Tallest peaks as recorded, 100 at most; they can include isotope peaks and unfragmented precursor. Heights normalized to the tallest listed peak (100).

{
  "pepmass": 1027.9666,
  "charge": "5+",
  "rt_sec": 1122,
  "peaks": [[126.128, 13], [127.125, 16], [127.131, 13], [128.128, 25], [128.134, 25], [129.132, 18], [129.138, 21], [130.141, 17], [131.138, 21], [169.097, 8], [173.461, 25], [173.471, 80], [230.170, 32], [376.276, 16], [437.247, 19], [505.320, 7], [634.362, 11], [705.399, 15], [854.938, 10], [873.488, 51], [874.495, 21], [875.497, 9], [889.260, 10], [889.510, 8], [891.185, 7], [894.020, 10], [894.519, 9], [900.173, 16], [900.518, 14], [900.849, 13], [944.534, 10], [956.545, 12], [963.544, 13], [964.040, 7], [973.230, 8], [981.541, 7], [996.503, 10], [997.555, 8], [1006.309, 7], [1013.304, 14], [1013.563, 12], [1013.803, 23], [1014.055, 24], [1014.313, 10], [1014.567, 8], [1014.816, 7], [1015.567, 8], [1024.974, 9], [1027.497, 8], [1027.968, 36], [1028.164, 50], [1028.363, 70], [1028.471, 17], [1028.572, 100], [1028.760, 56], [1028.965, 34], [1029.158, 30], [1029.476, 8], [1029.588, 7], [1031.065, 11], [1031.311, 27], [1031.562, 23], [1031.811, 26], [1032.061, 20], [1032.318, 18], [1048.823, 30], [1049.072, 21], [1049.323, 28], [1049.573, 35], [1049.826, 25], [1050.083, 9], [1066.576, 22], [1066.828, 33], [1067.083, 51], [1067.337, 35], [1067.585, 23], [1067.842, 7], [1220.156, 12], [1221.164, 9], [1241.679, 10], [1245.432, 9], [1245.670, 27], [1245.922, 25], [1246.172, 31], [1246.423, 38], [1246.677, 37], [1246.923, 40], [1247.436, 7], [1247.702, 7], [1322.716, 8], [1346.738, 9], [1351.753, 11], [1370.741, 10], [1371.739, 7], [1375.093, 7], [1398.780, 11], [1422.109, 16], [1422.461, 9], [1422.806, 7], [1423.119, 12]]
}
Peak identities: 376.276: y1 +K(tmt), 505.320: y2 +E, 634.362: y3 +E, 705.399: y4 +A, 873.488: y6 +PA, 437.247: y6++, 944.534: y7 +A, 1015.567: y8 +A, 894.020: b10++, 900.173: b17+++, 997.555: y8-H2O, 1027.968: precursor^5, 230.170: whole tag, 126.128: reporter ion, 127.125: reporter ion, 127.131: reporter ion, 128.128: reporter ion, 128.134: reporter ion, 129.132: reporter ion, 129.138: reporter ion, 130.141: reporter ion, 131.138: reporter ion, 874.495: y6 isotope, 875.497: y6 2nd isotope, 894.519: b10++ isotope, 1028.164: precursor^5 isotope, 1028.363: precursor^5 2nd isotope, 1028.572: precursor^5 3rd isotope
Top candidate: (tmt)-TEEGK(tmt)PAEEK(tmt)PAEGEAK(tmt)PAEEAK(tmt)PAEAEAAAPAAEEK(tmt), probability 90%
PTMs: a TMT 6/10/11-plex tag on the N-terminus, a TMT 6/10/11-plex tag on K5, a TMT 6/10/11-plex tag on K10, a TMT 6/10/11-plex tag on K17, a TMT 6/10/11-plex tag on K23 and a TMT 6/10/11-plex tag on K37; Calculated mass: 5134.7739 Da; Explained intensity: 34%; Cleavages seen: 9 of 36; Protein match: Meiotic expression up-regulated protein 6 PH domain-containing protein (CTHT_0073550, G0SHV9); Protein positions: 523-559; Measured neutral mass: 5134.797 Da

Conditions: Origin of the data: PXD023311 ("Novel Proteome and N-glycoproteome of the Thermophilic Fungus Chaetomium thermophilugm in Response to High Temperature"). The sample derives from Thermochaetoides thermophila. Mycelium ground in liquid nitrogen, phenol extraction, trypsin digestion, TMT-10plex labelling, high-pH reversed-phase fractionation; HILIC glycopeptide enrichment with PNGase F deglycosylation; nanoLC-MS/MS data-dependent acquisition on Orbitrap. Conditions of this sample: strain: CGMCC 3.17990; material: mycelium; medium: CCM medium; time: 3 days growth; temperature: 30, 50 and 55 °C mixed in one TMT set; fraction: 2. Peptides were produced with trypsin as the protease. These are HCD spectra acquired on Q Exactive Plus.